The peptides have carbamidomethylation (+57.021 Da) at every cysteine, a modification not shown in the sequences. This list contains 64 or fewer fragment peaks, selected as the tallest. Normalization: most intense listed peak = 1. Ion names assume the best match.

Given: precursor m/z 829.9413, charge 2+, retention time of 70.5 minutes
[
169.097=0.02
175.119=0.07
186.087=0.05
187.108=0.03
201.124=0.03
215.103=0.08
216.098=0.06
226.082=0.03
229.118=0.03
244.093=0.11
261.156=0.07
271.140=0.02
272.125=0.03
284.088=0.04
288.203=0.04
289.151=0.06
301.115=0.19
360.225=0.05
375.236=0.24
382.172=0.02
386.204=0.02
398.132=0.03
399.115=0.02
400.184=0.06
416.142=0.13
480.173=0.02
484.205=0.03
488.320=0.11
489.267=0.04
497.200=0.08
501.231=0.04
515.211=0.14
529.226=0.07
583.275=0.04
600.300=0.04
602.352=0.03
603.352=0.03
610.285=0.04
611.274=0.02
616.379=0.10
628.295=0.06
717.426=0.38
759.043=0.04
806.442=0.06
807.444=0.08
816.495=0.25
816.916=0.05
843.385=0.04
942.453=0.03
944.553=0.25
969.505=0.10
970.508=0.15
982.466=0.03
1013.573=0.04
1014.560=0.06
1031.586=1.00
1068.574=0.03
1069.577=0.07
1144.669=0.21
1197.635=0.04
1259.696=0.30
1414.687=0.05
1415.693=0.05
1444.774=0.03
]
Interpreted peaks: 175.12 (y1), 186.09 (GQ internal), 187.11 (a2), 201.12 (IS internal), 215.10 (b2), 216.10 (SQ internal), 229.12 (DI internal), 272.13 (b3), 288.20 (y2), 375.24 (y3), 382.17 (b4-H2O), 400.18 (b4), 416.14 (DGQD internal), 488.32 (y4), 497.20 (b5-H2O), 515.21 (b5), 600.30 (a6), 610.29 (b6-H2O), 611.27 (b6-NH3), 616.38 (y5), 628.30 (b6), 717.43 (y6), 816.50 (y7), 843.39 (b8), 942.45 (b9), 944.55 (y8), 1013.57 (y9-H2O), 1014.56 (y9-NH3), 1031.59 (y9), 1144.67 (y10), 1259.70 (y11), 1444.77 (y13)
Best hit: VDGQDISQVTQISLR 99%
Chemical formula: C69H119N21O26
Precursor mass error: +2.7 ppm
Matched intensity: 70%
Backbone bonds with an ion: 13 of 14
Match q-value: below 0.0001
Observed mass: 1657.868 Da
Likely also present: NEGCQVYGFLEVNK, 2+, precursor 828.89. Ions: 244.09 (b2), 261.16 (y2), 301.12 (b3), 360.23 (y3), 489.27 (y4), 602.35 (y5), 806.44 (y7), 969.51 (y8), 1068.57 (y9)

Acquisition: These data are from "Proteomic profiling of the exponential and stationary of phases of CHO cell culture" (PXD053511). In terms of species, the sample is from Cricetulus griseus. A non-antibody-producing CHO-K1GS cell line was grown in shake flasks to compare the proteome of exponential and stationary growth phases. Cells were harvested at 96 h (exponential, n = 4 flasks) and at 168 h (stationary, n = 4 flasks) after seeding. The sample: strain: CHO-K1GS (non-antibody producing); material: cell pellet; medium: CD FortiCHO with 4 mM L-glutamine; treatment: cycloheximide before harvest; dose: 100 µg/ml for 5 min; time: 96 h (exponential phase). Proteolytic enzyme: trypsin. Spectra were acquired by HCD fragmentation; the instrument was Orbitrap Eclipse.